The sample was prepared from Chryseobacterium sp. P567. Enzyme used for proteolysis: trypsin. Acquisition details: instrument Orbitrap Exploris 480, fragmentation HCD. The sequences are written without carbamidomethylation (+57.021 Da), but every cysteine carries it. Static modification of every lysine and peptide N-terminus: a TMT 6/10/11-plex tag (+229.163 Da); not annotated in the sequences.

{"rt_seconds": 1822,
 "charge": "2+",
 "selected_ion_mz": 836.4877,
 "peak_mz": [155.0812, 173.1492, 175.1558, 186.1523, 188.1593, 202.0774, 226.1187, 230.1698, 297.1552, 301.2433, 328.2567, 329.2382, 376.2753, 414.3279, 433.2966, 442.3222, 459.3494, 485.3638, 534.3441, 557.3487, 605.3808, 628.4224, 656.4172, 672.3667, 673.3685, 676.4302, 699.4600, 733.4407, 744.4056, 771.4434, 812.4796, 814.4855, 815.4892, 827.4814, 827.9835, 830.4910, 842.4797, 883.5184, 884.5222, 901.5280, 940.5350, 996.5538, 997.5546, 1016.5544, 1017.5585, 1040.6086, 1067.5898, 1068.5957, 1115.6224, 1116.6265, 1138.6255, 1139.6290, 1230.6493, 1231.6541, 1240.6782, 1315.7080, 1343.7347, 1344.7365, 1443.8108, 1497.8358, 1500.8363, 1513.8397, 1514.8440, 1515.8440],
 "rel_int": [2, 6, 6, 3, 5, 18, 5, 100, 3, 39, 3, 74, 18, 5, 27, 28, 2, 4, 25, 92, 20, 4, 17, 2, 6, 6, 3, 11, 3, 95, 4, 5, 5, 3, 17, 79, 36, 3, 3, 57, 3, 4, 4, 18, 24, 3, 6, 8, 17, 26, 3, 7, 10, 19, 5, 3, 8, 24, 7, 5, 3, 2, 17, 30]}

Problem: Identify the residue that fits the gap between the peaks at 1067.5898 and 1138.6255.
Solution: Difference 71.0357, in line with alanine (A) (residue mass 71.0371).

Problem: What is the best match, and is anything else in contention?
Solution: VIDVDAPGAATGK
Chance of being right: 0.99

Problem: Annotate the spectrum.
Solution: int. PG = 155.0812, int. APG = 226.1187, tag ion = 230.1698, int. APGA = 297.1552, a1 = 301.2433, b1 = 329.2382, y1 = 376.2753, a2 = 414.3279, y2 = 433.2966, b2 = 442.3222, y3 = 534.3441, b3 = 557.3487, y4 = 605.3808, a4 = 628.4224, b4 = 656.4172, y12++ = 672.3667, y6 = 733.4407, b5 = 771.4434, y7-H2O = 812.4796, a6 = 814.4855, a6 iso1 = 815.4892, p-H2O++ = 827.4814, y7 = 830.4910, b6 = 842.4797, y8-H2O = 883.5184, y8-H2O iso1 = 884.5222, y8 = 901.5280, b8 = 996.5538, b8 iso1 = 997.5546, y9 = 1016.5544, b9 = 1067.5898, b9 iso1 = 1068.5957, y10 = 1115.6224, b10 = 1138.6255, y11 = 1230.6493, y12 = 1343.7347

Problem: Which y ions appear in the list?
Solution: y1, y2, y3, y4, y6, y7, y8, y9, y10, y11 and y12.